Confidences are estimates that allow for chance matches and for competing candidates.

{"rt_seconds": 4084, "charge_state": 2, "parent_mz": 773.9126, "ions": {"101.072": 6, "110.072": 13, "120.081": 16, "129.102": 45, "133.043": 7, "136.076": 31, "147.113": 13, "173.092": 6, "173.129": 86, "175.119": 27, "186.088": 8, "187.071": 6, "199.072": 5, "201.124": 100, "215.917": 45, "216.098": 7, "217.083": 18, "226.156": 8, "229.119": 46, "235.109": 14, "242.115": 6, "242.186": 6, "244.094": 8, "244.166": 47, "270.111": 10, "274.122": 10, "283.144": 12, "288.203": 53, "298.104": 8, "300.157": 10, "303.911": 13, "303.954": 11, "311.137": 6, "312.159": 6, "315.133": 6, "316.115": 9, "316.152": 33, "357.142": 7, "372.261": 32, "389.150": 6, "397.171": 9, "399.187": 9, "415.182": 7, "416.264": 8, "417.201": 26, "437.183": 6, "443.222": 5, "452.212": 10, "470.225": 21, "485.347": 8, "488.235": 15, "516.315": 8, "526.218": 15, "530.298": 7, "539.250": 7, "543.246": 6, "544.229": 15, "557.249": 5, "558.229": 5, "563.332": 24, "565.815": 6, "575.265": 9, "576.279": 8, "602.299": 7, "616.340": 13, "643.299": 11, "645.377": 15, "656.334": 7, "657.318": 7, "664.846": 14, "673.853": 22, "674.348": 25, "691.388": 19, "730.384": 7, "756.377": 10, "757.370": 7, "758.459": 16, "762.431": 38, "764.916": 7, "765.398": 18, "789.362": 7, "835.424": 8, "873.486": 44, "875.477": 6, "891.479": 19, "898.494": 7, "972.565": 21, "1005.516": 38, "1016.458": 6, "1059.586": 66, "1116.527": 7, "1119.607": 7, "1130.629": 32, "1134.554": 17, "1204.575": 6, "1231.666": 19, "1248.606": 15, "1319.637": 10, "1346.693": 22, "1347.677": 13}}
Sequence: SLDTASVDLC(+57.02)IKPK (confidence 0.99)
Mods: carbamidomethylation on C10
Chemical formula: C66H115N17O23S
Monoisotopic mass: 1545.8072 Da
Precursor mass error: +2.2 ppm
Cleavages seen: 12 of 13
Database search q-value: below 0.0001
Species: Mus musculus
Stretches of unproven order: S1-L2
Fragment matches:
ion	m/z
y1-H2O	129.102
imm C(cam)	133.043
y1	147.113
internal-TA	173.092
a2	173.129
internal-DT-H2O	199.072
b2	201.124
internal-DT	217.083
y2-H2O	226.156
internal-IK	242.186
y2	244.166
internal-LC(+57.02)	274.122
b3	316.152
y3	372.261
internal-DLC(+57.02)	389.150
b4-H2O	399.187
b4	417.201
b5-H2O	470.225
y4	485.347
b5	488.235
y9^2	530.298
y10^2	565.815
b6	575.265
y11^2	616.340
y5	645.377
y12-H2O^2	664.846
y12^2	673.853
y6	758.459
prec-NH3^2	765.398
b8	789.362
y7	873.486
y9	1059.586
y10	1130.629
y11	1231.666
y12	1346.693
Probable co-eluting peptide: DIANENEAQFQIR/2 at m/z 774.38, with y1 175.119, b2 229.119, y2 288.203, b3 300.157, y3 416.264, y4 563.332, y5 691.388, y6 762.431, y8 1005.516, y9 1134.554, y10 1248.606, y11 1319.637

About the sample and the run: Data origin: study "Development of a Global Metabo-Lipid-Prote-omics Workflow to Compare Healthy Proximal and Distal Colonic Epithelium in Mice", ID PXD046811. The sample derives from Mus musculus. Conditions of this sample: genotype: wild type; health: healthy. The protein sample was treated with trypsin for digestion. Note that the data were acquired on Q Exactive HF-X with HCD fragmentation.